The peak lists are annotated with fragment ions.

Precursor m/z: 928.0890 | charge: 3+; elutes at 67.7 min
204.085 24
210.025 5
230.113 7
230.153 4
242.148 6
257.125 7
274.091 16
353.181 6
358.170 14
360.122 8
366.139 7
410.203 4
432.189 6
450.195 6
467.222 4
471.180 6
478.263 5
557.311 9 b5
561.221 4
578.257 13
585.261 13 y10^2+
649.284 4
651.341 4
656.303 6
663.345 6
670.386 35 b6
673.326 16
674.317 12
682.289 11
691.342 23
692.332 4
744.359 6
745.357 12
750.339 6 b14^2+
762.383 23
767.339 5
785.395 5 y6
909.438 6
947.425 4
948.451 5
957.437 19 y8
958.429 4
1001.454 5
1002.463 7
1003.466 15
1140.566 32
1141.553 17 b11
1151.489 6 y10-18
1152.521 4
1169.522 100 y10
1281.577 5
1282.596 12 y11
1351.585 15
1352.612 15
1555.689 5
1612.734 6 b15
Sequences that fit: {"GRTLEIPGN[+0.9840]SDPNM[+15.9949]IPDGDFNSYVR at M+1": "very weak", "GRTLEIPGNSDPN[+0.9840]M[+15.9949]IPDGDFNSYVR at M+1": "very weak", "GRTLEIPGN[+0.9840]SDPN[+0.9840]M[+15.9949]IPDGDFNSYVR": "very weak"}
Precursor neutral mass: 2781.245 Da (M+1 peak)

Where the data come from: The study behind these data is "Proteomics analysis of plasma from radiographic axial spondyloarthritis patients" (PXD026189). The sample comes from Homo sapiens. Sample details: material: depleted plasma; time: baseline; treatment: none (pre-treatment); clinical group: axial spondyloarthritis, responder. Proteins were digested with trypsin. The spectra were recorded on Q Exactive HF.